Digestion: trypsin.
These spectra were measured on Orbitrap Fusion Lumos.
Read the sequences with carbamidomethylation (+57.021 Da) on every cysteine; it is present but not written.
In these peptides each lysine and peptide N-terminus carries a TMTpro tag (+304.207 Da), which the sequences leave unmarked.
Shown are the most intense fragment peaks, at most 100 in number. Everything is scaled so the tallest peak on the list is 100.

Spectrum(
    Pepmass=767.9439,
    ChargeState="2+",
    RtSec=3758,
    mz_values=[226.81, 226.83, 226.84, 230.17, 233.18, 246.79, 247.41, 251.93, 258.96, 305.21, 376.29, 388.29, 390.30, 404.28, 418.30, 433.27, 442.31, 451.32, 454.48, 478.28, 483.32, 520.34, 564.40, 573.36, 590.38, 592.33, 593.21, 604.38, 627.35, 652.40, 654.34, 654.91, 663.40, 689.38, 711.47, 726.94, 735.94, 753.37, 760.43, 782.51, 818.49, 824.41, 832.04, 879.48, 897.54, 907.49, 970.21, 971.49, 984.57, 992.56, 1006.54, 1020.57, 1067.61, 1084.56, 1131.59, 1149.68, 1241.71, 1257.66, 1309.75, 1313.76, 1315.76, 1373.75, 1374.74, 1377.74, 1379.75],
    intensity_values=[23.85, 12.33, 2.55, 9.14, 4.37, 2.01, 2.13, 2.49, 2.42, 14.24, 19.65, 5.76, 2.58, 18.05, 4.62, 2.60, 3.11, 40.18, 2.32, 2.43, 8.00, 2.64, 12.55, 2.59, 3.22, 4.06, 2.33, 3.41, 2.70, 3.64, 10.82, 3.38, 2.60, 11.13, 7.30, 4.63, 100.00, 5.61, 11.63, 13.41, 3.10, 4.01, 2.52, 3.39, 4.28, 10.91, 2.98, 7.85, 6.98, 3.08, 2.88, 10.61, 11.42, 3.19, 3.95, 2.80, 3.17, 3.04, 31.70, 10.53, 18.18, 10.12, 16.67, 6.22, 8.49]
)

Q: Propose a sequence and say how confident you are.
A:
1) VM[+15.9949]SDAFIK [99%]

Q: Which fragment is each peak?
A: 451.32: y1, 564.40: y2, 711.47: y3, 782.51: y4, 897.54: y5, 984.57: y6, 1131.59: y7, 404.28: b1, 753.37: b4, 824.41: b5, 971.49: b6, 1084.56: b7, 1067.61: y7-CH4SO, 689.38: b4-CH4SO, 907.49: b6-CH4SO, 1020.57: b7-CH4SO, 376.29: a1, 735.94: prec-CH4SO++, 305.21: tag ion

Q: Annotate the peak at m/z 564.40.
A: The signal at m/z 564.40 is annotated y2: the last 2 residues (IK), charge 1+.

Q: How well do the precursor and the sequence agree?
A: Expected m/z 767.9434; deviation +0.7 ppm.

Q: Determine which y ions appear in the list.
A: y1, y2, y3, y4, y5, y6 and y7.